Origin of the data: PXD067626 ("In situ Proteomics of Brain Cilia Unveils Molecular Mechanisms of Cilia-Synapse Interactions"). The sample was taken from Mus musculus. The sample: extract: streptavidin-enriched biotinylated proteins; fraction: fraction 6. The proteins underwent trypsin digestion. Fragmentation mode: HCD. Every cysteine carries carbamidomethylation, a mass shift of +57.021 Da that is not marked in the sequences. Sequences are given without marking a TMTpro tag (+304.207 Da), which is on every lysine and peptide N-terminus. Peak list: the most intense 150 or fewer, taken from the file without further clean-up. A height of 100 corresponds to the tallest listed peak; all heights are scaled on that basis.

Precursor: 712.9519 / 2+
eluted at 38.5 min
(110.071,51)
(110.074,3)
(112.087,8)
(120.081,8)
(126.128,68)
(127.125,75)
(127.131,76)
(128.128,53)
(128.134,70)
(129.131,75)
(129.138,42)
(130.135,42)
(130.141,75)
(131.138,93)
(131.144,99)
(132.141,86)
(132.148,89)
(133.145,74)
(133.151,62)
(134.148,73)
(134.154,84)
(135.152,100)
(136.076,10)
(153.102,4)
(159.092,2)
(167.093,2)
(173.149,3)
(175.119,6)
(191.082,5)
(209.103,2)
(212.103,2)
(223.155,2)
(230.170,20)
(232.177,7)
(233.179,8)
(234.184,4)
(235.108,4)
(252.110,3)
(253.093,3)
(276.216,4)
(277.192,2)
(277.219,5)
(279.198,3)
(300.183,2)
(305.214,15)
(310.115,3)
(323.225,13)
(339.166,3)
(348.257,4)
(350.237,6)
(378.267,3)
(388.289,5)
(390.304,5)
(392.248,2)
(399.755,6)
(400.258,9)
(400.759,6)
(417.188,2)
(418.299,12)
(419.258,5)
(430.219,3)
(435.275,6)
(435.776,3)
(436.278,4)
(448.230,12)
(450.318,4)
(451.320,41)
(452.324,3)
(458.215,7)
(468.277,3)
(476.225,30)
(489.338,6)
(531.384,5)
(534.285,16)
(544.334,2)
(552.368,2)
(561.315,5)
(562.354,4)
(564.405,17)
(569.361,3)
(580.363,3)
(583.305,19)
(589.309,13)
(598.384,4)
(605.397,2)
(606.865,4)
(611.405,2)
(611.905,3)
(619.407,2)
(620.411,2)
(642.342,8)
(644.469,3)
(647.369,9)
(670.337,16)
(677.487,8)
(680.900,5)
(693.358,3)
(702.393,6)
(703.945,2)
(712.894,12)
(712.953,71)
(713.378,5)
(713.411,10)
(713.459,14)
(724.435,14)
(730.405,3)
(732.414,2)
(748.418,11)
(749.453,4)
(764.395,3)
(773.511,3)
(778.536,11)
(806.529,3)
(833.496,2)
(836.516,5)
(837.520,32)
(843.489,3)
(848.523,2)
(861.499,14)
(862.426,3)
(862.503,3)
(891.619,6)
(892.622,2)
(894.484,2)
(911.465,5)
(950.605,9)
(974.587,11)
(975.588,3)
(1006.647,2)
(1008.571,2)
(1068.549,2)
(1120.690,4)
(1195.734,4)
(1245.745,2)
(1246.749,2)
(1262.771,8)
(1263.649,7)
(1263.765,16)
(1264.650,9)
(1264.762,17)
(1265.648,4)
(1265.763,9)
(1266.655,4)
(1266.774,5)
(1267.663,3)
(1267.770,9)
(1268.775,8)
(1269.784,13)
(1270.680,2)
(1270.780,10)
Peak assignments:
451.320	y1
564.405	y2
677.487	y3
778.536	y4
891.619	y5
1006.647	y6
419.258	b1
534.285	b2
647.369	b3
748.418	b4
861.499	b5
974.587	b6
730.405	b4-H2O
843.489	b5-H2O
703.945	parent-H2O^2
712.953	parent^2
305.214	whole tag
126.128	reporter ion
127.125	reporter ion
127.131	reporter ion
128.128	reporter ion
128.134	reporter ion
129.131	reporter ion
129.138	reporter ion
130.135	reporter ion
130.141	reporter ion
131.138	reporter ion
131.144	reporter ion
132.141	reporter ion
132.148	reporter ion
133.145	reporter ion
133.151	reporter ion
134.148	reporter ion
134.154	reporter ion
135.152	reporter ion
452.324	y1+i
713.459	parent^2+i
862.503	b5+i
892.622	y5+i
975.588	b6+i
Proposed peptides:
- NDITLLK, 50%
- NDLTLLK, 50%
I/L variants: identical fragment masses.
Observed mass: 1423.889 Da